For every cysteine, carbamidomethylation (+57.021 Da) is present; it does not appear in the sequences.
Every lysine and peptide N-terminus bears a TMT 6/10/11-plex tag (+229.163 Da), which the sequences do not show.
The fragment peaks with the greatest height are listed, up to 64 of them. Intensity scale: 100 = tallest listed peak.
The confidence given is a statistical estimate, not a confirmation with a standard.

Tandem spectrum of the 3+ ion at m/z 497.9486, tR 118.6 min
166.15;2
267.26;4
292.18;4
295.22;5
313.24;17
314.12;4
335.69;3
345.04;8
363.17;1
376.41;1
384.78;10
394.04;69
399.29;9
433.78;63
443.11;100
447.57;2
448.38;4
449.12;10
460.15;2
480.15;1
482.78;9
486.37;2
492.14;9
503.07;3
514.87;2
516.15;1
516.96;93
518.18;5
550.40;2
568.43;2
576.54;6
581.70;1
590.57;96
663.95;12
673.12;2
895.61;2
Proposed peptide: RPIELGHFFF 98%
Calculated mass: 1490.8237 Da
Precursor mass error: +0.2 ppm
Bond coverage: 5 of 9
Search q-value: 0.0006
Protein: Lactate dehydrogenase (PAPYR_7734, A0ABQ8UGB2)
Observed mass: 1490.824 Da
Termini: one end was not made by the enzyme
Order not fixed by the main ion series: R1-I3, E4-G6
Peak annotations: 166.15: y1, 313.24: y2, 460.15: y3, 449.12: y7(2+), 895.61: b6, 448.38: b6(2+), 516.96: b7(2+), 345.04: b7(3+), 590.57: b8(2+), 394.04: b8(3+), 663.95: b9(2+), 443.11: b9(3+), 295.22: y2-18, 568.43: a3, 492.14: prec-18(3+)

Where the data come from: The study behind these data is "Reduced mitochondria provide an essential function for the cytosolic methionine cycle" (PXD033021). Sample species: Paratrimastix pyriformis. Experimental condition: material: cells; tmt channels: differential centrifugation subcellular fractions (LOPIT). Digestion was done with trypsin. The peptide ions were fragmented by CID; the mass spectrometer was Orbitrap Fusion. Fragments were measured at unit resolution, so match them within 0.5 m/z.